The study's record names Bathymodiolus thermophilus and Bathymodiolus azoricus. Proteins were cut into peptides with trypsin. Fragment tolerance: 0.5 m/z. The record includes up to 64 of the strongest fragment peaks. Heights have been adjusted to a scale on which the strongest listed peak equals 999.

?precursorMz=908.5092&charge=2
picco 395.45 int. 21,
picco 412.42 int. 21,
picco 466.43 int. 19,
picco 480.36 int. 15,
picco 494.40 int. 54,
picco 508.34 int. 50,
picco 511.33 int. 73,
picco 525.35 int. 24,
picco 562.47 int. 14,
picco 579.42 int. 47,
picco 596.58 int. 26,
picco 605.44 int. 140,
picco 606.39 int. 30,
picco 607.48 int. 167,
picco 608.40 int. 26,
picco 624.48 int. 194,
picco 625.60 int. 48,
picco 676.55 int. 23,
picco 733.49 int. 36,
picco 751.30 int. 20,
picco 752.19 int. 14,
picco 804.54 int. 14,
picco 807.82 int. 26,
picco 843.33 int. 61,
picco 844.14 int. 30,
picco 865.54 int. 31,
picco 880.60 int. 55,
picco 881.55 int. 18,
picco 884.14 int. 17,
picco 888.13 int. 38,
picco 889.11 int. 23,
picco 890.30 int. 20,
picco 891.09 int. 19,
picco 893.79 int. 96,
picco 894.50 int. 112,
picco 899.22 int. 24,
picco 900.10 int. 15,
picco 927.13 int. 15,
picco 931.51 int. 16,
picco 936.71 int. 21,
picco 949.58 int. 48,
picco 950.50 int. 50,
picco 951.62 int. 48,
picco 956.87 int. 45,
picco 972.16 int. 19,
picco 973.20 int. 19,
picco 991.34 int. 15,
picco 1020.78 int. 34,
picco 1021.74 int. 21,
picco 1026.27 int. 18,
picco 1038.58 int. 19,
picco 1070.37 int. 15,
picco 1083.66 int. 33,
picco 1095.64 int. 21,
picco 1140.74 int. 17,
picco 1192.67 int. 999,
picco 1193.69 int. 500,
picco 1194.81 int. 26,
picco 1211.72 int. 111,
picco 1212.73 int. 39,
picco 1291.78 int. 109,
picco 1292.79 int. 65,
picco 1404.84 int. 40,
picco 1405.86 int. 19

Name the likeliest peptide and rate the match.
LNIALVPGSAFGAPGYIR (high)

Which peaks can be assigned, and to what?
b4-NH3 (395.45) | b4 (412.42) | b5 (525.35) | a6 (596.58) | y5 (605.44) | b6-NH3 (607.48) | b6-NH3 M+1 (608.40) | b6 (624.48) | b6 M+1 (625.60) | y6 (676.55) | y7 (733.49) | b9 (865.54) | y8 (880.60) | y8 M+1 (881.55) | b10 (936.71) | b11 (1083.66) | y11 (1095.64) | b12 (1140.74) | y12 (1192.67) | y12 M+1 (1193.69) | b13 (1211.72) | b13 M+1 (1212.73) | y13 (1291.78) | y13 M+1 (1292.79) | y14 (1404.84) | y14 M+1 (1405.86)

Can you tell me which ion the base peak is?
Ion: y12. m/z: 1192.67. Corresponds to the last 12 residues (PGSAFGAPGYIR), charge 1+.

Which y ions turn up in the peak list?
y5, y6, y7, y8, y11, y12, y13 and y14.

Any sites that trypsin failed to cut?
Zero.

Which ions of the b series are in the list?
b4, b5, b6, b9, b10, b11, b12 and b13.